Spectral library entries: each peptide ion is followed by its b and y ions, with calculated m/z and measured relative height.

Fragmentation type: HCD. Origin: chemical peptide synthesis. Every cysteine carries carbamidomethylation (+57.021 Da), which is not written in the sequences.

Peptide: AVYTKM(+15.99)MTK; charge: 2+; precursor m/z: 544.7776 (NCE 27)
147.1128,12 <y1>
171.1128,29 <b2>
334.1761,6 <b3>
459.7248,100 <y7^2>
509.2590,11 <y8^2>
526.2364,18 <y4>
654.3314,15 <y5>
755.3790,42 <y6>
918.4423,73 <y7>

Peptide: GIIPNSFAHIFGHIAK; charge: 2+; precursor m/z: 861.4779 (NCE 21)
171.1128,3 <b2>
218.1499,2 <y2>
284.1969,4 <b3>
331.2340,1 <y3>
525.3143,2 <y5>
582.3246,1 <b6>
614.3353,1 <y11^2>
671.3568,1 <y12^2>
672.3828,3 <y6>
696.3646,2 <b13^2>
719.8831,100 <y13^2>
729.3930,1 <b7>
752.9066,5 <b14^2>
776.4252,15 <y14^2>
785.4669,1 <y7>
788.4252,6 <b15^2>
800.4301,1 <b8>
832.9672,1 <y15^2>
922.5258,3 <y8>
937.4890,1 <b9>
993.5629,2 <y9>
1050.5731,2 <b10>
1140.6312,2 <y10>
1197.6415,2 <b11>
1227.6633,1 <y11>
1254.6630,1 <b12>
1341.7062,1 <y12>
1391.7219,1 <b13>
1438.7590,15 <y13>
1504.8059,1 <b14>

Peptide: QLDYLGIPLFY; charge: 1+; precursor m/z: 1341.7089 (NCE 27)
242.1499,8 <b2>
329.1496,31 <y2>
357.1768,21 <b3>
520.2402,17 <b4>
539.2864,100 <y4>
633.3243,17 <b5>
652.3705,9 <y5>
690.3457,76 <b6>
803.4298,63 <b7>
900.4825,7 <b8>
1013.5666,3 <b9>
1160.6350,7 <b10>

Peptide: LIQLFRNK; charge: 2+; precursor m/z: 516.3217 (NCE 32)
147.1128,3 <y1>
227.1754,25 <b2>
261.1557,4 <y2>
282.6663,1 <y4^2>
339.2083,1 <y5^2>
355.2340,19 <b3>
403.2376,31 <y6^2>
417.2568,9 <y3>
459.7796,26 <y7^2>
468.3181,2 <b4>
564.3253,32 <y4>
615.3865,1 <b5>
677.4093,52 <y5>
805.4679,100 <y6>
885.5305,2 <b7>
918.5519,7 <y7>

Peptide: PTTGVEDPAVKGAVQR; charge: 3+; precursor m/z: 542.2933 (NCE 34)
175.1190,8 <y1>
199.1077,14 <b2>
300.1554,2 <b3>
303.1775,3 <y2>
329.7034,8 <y6^2>
357.1768,4 <b4>
379.2376,6 <y7^2>
402.2459,4 <y3>
414.7561,6 <y8^2>
456.2453,5 <b5>
463.2825,100 <y9^2>
473.2831,5 <y4>
520.7960,8 <y10^2>
530.3045,59 <y5>
585.3173,10 <y11^2>
634.8515,6 <y12^2>
658.3995,40 <y6>
663.3622,22 <y13^2>
700.3148,18 <b7>
713.8860,30 <y14^2>
757.4679,17 <y7>
764.4099,17 <y15^2>
797.3676,1 <b8>
828.5050,8 <y8>
868.4047,4 <b9>
925.5578,37 <y9>
967.4731,1 <b10>
1040.5847,9 <y10>
1152.5895,1 <b12>
1169.6273,7 <y11>
1268.6957,1 <y12>
1325.7172,1 <y13>

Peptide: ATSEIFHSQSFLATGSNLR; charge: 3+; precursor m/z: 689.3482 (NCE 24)
173.0921,20 <b2>
175.1190,3 <y1>
288.2030,2 <y2>
324.1772,8 <y6^2>
359.6957,4 <y7^2>
389.1667,3 <b4>
402.2459,3 <y3>
416.2378,4 <y8^2>
489.2780,11 <y4>
489.7720,2 <y9^2>
501.2380,3 <b9^2>
502.2508,3 <b5>
533.2880,2 <y10^2>
544.7540,9 <b10^2>
546.2994,64 <y5>
618.2882,12 <b11^2>
647.3471,86 <y6>
674.8303,19 <b12^2>
709.3628,5 <y13^2>
710.3488,10 <b13^2>
718.3842,100 <y7>
760.8726,6 <b14^2>
782.8970,9 <y14^2>
786.3781,2 <b7>
831.4683,29 <y8>
839.4390,6 <y15^2>
873.4101,1 <b8>
903.9603,5 <y16^2>
947.4763,38 <y17^2>
978.5367,5 <y9>
998.0002,2 <y18^2>
1001.4687,5 <b9>
1065.5687,4 <y10>
1088.5007,12 <b10>
1193.6273,1 <y11>
1235.5691,20 <b11>
1280.6593,1 <y12>
1348.6532,7 <b12>
1419.6903,2 <b13>

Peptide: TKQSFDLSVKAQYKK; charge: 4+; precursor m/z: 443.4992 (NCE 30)
147.1128,43 <y1>
213.1271,1 <y5^3>
223.1239,1 <b4^2>
230.1499,11 <b2>
275.2078,8 <y2>
283.6685,1 <y4^2>
296.6581,2 <b5^2>
317.8589,6 <y8^3>
319.1870,1 <y5^2>
354.1716,14 <b6^2>
355.5536,3 <y9^3>
358.2085,7 <b3>
383.2345,24 <y6^2>
432.7687,23 <y7^2>
438.2711,13 <y3>
445.2405,16 <b4>
445.2419,16 <b12^3>
476.2847,100 <y8^2>
532.8268,37 <y9^2>
557.3139,5 <y14^3>
566.3297,5 <y4>
590.3402,41 <y10^2>
637.3668,27 <y5>
663.8745,4 <y11^2>
707.3359,20 <b6>
765.4617,23 <y6>
864.5302,4 <y7>
951.5622,5 <y8>

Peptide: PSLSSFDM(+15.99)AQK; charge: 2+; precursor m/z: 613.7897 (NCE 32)
147.1128,24 <y1>
185.0921,100 <b2>
275.1714,11 <y2>
298.1761,26 <b3>
346.2085,16 <y3>
385.2082,16 <b4>
472.2402,4 <b5>
493.2439,23 <y4>
608.2708,18 <y5>
734.3356,7 <b7>
755.3392,24 <y6>
842.3713,44 <y7>
881.3710,4 <b8>
929.4033,89 <y8>
1042.4874,50 <y9>
1129.5194,60 <y10>